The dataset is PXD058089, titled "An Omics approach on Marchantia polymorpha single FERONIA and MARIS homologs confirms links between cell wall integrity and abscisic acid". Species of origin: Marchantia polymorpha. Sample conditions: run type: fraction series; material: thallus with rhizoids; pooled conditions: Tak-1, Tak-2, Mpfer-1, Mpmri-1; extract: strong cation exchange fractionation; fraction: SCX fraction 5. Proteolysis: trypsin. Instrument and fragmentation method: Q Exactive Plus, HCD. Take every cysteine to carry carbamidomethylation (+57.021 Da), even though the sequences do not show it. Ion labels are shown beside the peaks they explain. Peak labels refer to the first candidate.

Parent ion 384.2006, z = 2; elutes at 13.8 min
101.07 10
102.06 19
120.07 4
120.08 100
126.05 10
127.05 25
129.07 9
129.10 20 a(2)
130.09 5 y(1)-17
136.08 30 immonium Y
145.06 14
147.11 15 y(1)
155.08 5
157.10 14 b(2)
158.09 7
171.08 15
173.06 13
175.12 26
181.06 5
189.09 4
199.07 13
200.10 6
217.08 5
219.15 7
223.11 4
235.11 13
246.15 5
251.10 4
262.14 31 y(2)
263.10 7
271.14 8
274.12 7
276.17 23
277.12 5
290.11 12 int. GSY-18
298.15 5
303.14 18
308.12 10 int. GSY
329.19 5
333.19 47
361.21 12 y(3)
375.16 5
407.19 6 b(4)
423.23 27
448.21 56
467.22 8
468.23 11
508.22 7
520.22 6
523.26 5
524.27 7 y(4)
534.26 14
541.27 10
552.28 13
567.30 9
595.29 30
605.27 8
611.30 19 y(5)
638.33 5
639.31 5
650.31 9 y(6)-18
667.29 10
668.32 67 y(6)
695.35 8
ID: VGSYVDK
Estimated confidence: 0.99
Elemental formula: C34H54N8O12
Calculated monoisotopic mass: 766.3861 Da
Share of listed intensity explained: 27%
Backbone bonds with an ion: 6 of 6
Observed mass: 766.387 Da
Order taken from the database: none